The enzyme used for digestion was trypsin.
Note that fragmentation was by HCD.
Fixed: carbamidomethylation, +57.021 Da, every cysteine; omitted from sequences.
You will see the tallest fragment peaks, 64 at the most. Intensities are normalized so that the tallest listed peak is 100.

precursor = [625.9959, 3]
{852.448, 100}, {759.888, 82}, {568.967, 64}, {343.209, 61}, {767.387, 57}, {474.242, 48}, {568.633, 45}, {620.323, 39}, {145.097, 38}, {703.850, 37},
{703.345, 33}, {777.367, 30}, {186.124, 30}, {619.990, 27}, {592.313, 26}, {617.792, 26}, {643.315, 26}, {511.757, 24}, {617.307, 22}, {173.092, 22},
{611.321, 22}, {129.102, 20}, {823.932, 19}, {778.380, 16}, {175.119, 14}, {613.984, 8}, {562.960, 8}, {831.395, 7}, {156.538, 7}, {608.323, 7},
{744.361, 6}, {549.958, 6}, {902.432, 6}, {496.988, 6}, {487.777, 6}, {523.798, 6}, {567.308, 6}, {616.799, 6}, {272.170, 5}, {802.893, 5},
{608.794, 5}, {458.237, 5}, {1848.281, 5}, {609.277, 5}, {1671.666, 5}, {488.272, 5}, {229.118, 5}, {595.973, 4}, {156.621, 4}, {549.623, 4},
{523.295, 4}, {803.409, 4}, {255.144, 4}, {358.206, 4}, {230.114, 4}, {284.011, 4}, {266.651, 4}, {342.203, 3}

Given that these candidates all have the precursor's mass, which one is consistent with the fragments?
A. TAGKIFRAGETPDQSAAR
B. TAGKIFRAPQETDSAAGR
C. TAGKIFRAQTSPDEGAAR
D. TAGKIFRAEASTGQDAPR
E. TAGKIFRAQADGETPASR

The answer is D.

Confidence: high
Fragment assignments:
175.119	y1
272.170	y2
343.209	y3
458.237	y4
643.315	y6
744.361	y7
831.395	y8
902.432	y9
703.345	y13 2+
759.888	y14 2+
823.932	y15 2+
549.623	y15 3+
852.448	y16 2+
568.633	y16 3+
592.313	y17 3+
173.092	b2
230.114	b3
358.206	b4
487.777	b9 2+
523.295	b10 2+
767.387	b15 2+
255.144	y2-NH3
608.323	b12-H2O 2+
145.097	a2
619.990	parent-H2O 3+
620.323	parent-NH3 3+
186.124	internal-GK
549.958	y15 3+ M+1
568.967	y16 3+ M+1
703.850	y13 2+ M+1